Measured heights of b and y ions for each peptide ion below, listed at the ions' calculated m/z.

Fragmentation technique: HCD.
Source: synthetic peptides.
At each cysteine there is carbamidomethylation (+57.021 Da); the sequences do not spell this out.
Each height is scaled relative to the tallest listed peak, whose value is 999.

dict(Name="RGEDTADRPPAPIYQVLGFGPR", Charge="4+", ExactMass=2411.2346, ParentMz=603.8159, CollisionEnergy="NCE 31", mzs=[175.119, 272.172, 323.687, 329.193, 421.874, 458.199, 476.262, 533.283, 548.263, 583.781, 646.367, 659.369, 688.849, 745.311, 745.436, 770.381, 834.410, 873.494, 883.945, 968.997, 1036.557, 1042.532], intensities=[108, 30, 41, 103, 45, 53, 150, 842, 18, 552, 579, 32, 999, 14, 239, 433, 645, 77, 317, 40, 34, 45], annotation=["y1", "y2", "y6(2+)", "y3", "b12(3+)", "b4", "y4", "y5", "b10(2+)", "b11(2+)", "y6", "y12(2+)", "b13(2+)", "b7", "y7", "b14(2+)", "b15(2+)", "y8", "b16(2+)", "b18(2+)", "y9", "b19(2+)"])

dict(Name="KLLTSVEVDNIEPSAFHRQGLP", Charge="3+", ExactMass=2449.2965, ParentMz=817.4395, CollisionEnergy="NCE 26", mzs=[116.071, 242.186, 355.270, 550.303, 555.296, 570.336, 606.845, 619.817, 642.419, 707.395, 733.381, 771.461, 840.429, 854.463, 870.529, 904.950, 925.500, 985.556, 998.000, 1012.532, 1048.524, 1099.599, 1105.066, 1109.585, 1111.582, 1168.124, 1212.683, 1238.628, 1341.726], intensities=[359, 106, 220, 369, 959, 159, 140, 103, 145, 131, 170, 172, 168, 171, 155, 170, 114, 219, 173, 166, 311, 433, 336, 999, 203, 225, 157, 186, 255], annotation=["y1", "b2", "b3", "b10(2+)", "y10(2+)", "y5", "b11(2+)", "y11(2+)", "b6", "y6", "y13(2+)", "b7", "y15(2+)", "y7", "b8", "y16(2+)", "y8", "b9", "y18(2+)", "y9", "y19(2+)", "b10", "y20(2+)", "y10", "b20(2+)", "b21(2+)", "b11", "y11", "b12"])

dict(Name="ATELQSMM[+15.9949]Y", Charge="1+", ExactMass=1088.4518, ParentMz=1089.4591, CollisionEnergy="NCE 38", mzs=[173.092, 182.081, 302.135, 329.117, 415.219, 460.157, 543.277, 630.309], intensities=[497, 65, 999, 943, 313, 110, 65, 70], annotation=["b2", "y1", "b3", "y2", "b4", "y3", "b5", "b6"])

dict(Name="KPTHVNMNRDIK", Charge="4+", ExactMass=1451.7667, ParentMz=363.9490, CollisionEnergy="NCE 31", mzs=[147.113, 226.155, 260.197, 375.224, 376.198, 388.708, 409.880, 442.231, 445.729, 464.262, 495.263, 563.793, 597.296, 614.317, 645.368, 776.408, 890.451, 989.520], intensities=[999, 127, 557, 265, 209, 145, 133, 314, 413, 270, 283, 601, 125, 281, 220, 296, 575, 340], annotation=["y1", "b2", "y2", "y3", "y9(3+)", "y6(2+)", "y10(3+)", "y11(3+)", "y7(2+)", "b4", "y8(2+)", "y9(2+)", "b10(2+)", "y10(2+)", "y5", "y6", "y7", "y8"])

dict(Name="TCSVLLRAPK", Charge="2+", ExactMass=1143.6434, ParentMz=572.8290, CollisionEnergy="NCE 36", mzs=[147.113, 244.166, 262.086, 349.118, 471.304, 522.305, 584.388, 697.472, 796.540, 830.455, 883.572, 901.492], intensities=[230, 185, 271, 107, 154, 113, 281, 475, 306, 59, 999, 37], annotation=["y1", "y2", "b2", "b3", "y4", "y9(2+)", "y5", "y6", "y7", "b7", "y8", "b8"])

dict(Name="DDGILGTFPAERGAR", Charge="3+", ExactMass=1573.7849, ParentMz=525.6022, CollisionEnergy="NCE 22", mzs=[175.119, 231.061, 288.083, 378.709, 401.167, 452.243, 459.279, 502.767, 514.251, 531.278, 571.272, 587.820, 588.321, 644.362, 672.320, 672.873, 730.386, 756.411, 819.388], intensities=[2, 38, 156, 11, 145, 23, 2, 53, 44, 591, 4, 999, 559, 29, 2, 111, 3, 1, 1], annotation=["y1", "b2", "b3", "y7(2+)", "b4", "y8(2+)", "y4", "y9(2+)", "b5", "y10(2+)", "b6", "y11(2+)", "y5", "y12(2+)", "b7", "y13(2+)", "y14(2+)", "y7", "b8"])

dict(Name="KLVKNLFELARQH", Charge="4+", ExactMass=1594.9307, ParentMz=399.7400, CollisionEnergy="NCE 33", mzs=[156.077, 220.622, 235.178, 242.186, 256.140, 284.135, 292.200, 300.828, 312.682, 338.522, 341.255, 348.742, 377.204, 419.235, 438.275, 440.236, 450.738, 452.258, 469.350, 486.797, 489.953, 507.280, 511.274, 564.301, 583.393, 624.358, 628.349, 677.883, 696.477, 753.400, 900.469, 1013.553, 1127.596], intensities=[999, 13, 16, 54, 89, 37, 23, 25, 370, 11, 133, 12, 319, 113, 171, 159, 522, 93, 49, 17, 62, 129, 488, 107, 10, 440, 166, 28, 6, 316, 158, 38, 18], annotation=["y1", "y3(2+)", "b4(2+)", "b2", "y4(2+)", "y2", "b5(2+)", "y7(3+)", "y5(2+)", "y8(3+)", "b3", "b6(2+)", "y6(2+)", "y10(3+)", "b11(3+)", "y3", "y7(2+)", "y11(3+)", "b4", "b8(2+)", "y12(3+)", "y8(2+)", "y4", "y9(2+)", "b5", "y5", "y10(2+)", "y11(2+)", "b6", "y6", "y7", "y8", "y9"])